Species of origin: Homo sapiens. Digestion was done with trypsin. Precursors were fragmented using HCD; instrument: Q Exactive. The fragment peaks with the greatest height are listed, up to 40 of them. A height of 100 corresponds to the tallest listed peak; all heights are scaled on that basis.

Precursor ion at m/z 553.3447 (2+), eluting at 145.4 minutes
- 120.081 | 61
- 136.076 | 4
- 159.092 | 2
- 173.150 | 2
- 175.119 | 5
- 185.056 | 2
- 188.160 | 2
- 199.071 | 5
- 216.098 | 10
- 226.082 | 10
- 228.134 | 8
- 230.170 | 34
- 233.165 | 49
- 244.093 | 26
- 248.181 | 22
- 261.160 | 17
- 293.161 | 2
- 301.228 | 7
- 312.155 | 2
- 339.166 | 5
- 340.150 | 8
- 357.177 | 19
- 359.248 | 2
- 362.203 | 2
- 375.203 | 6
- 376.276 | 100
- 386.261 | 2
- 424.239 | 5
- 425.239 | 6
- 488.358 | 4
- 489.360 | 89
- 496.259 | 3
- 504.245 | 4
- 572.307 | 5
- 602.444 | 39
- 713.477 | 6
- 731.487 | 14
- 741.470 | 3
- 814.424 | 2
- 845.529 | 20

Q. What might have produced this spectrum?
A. FLNELIK(tmt), probable; or FLNELLK(tmt), unlikely
Leucine and isoleucine cannot be told apart here.

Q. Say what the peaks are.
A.
m/z 120.081: imm. F
m/z 216.098: NE-CO internal
m/z 226.082: NE-H2O internal
m/z 228.134: LN internal
m/z 230.170: intact tag
m/z 233.165: a2
m/z 244.093: NE internal
m/z 261.160: b2
m/z 339.166: LNE-H2O internal
m/z 357.177: LNE internal
m/z 359.248: y1-NH3
m/z 375.203: b3
m/z 376.276: y1
m/z 489.360: y2
m/z 504.245: b4
m/z 602.444: y3
m/z 713.477: y4-H2O
m/z 731.487: y4
m/z 845.529: y5

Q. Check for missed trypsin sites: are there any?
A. It has none.

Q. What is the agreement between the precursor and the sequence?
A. The calculated m/z comes out at 553.3446, for an error of +0.2 ppm.